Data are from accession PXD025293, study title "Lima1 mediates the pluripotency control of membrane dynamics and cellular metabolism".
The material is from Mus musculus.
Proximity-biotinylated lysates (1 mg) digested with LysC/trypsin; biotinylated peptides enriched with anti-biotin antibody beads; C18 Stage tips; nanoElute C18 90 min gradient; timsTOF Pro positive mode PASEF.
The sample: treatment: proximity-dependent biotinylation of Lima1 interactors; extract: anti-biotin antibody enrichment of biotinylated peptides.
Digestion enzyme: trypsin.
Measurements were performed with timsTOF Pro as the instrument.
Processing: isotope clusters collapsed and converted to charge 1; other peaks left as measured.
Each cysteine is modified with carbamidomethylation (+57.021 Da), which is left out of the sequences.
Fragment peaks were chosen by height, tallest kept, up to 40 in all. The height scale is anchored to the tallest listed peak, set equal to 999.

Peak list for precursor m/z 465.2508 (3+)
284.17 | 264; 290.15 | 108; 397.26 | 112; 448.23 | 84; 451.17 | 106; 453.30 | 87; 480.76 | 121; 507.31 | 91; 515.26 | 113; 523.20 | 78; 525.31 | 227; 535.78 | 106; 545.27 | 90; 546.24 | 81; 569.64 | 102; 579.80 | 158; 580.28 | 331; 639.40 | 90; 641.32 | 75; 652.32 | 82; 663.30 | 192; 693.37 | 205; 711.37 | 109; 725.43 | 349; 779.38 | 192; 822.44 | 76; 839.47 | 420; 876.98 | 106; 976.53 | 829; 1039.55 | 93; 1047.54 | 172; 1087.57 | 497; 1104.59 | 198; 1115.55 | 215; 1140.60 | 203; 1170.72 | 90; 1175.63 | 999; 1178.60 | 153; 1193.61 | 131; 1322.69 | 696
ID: AFAQHNSLQIHK (prob. 99%)
Modifications: none; Monoisotopic mass: 1392.7262 Da; Error: +3.1 ppm; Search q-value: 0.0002; Organism: Mus musculus; Measured neutral mass: 1392.731 Da; Residues whose order the peaks leave open: S7-L8, H11-K12
Annotated peaks: 284.17 -> y2, 290.15 -> b3, 397.26 -> y3, 507.31 -> y4-H2O, 525.31 -> y4, 579.80 -> y10-NH3(2+), 725.43 -> y6, 822.44 -> y7-NH3, 839.47 -> y7, 976.53 -> y8, 1087.57 -> y9-NH3, 1104.59 -> y9, 1175.63 -> y10, 1322.69 -> y11